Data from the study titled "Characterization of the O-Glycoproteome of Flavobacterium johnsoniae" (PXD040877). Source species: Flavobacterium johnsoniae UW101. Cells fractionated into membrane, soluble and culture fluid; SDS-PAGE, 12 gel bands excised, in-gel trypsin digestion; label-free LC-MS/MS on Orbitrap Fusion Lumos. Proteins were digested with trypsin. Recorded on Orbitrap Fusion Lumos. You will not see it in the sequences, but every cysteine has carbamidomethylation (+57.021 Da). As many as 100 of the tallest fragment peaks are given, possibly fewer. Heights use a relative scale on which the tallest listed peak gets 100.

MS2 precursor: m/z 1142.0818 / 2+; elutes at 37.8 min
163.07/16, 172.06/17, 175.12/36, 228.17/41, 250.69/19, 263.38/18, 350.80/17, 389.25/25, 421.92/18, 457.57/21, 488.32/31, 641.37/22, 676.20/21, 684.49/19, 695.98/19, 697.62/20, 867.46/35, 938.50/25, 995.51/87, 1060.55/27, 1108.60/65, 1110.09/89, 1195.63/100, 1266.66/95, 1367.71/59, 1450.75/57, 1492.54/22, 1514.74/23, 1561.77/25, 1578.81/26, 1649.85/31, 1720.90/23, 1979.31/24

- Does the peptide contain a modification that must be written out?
  Yes, this peptide carries oxidation on M9.

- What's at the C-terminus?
  R = arginine.

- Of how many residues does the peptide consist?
  The peptide is 22 residues long.

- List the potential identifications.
  VKVGDAAQM(ox)TASLGASYEVLTR (secure)

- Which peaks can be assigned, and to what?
  175.12	y1
389.25	y3
488.32	y4
867.46	y7
938.50	y8
995.51	y9
1108.60	y10
1195.63	y11
1266.66	y12
1367.71	y13
1514.74	y14
228.17	b2
641.37	b7
1450.75	y14-CH4SO
1578.81	y15-CH4SO
1649.85	y16-CH4SO
1110.09	parent-CH4SO++

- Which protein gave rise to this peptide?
  SusC-like TonB-dependent receptor (Fjoh_0736, A5FLZ8), residues 794 to 815.

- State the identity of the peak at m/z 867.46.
  Assignment for m/z 867.46: y7, i.e. the last 7 residues (SYEVLTR), charge 1+.